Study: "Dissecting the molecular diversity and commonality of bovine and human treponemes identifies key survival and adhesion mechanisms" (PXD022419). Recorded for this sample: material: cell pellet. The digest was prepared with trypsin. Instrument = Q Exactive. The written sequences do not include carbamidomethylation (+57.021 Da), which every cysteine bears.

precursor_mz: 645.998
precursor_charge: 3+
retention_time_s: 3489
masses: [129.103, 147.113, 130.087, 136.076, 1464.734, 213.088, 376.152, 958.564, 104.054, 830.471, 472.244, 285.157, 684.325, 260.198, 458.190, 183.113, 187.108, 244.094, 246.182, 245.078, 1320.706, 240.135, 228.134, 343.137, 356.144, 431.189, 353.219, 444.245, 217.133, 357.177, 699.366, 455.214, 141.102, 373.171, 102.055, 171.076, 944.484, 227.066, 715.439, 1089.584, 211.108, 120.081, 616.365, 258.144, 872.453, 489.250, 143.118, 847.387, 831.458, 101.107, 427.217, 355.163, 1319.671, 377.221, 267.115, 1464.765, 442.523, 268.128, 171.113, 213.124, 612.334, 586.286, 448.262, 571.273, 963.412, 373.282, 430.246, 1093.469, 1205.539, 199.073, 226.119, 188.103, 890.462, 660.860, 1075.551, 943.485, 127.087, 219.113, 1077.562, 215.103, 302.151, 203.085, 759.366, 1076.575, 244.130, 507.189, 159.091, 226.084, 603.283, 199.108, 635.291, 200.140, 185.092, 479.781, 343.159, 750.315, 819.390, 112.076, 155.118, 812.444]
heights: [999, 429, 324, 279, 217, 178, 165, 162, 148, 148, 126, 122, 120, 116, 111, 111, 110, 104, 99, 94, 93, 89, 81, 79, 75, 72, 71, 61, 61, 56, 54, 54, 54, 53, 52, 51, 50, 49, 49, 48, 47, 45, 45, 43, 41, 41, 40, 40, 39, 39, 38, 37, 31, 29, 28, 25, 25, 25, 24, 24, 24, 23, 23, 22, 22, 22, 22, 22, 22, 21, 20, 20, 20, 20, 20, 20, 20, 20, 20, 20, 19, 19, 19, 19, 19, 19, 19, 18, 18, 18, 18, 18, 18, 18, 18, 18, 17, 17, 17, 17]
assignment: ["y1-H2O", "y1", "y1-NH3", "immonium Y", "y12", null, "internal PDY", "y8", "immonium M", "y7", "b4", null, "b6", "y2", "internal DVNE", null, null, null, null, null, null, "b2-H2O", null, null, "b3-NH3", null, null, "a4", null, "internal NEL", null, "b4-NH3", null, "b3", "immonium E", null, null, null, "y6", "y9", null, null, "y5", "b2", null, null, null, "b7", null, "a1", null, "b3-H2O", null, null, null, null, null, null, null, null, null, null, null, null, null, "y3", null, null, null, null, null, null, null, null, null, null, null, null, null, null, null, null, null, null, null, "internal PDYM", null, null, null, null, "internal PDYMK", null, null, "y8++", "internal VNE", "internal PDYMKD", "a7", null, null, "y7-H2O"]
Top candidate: KEDVPDYMKDVNELLK
Confidence: high, 99%
Mods: none
Matched intensity: 61%
Bond coverage: 12 of 15
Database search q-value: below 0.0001
Source protein: glycerophosphodiester phosphodiesterase (glpQ, A0A0B7GSJ1)
Location: 313-328
Order not fixed by the main ion series: K1-E2, P5-D6, N12-E13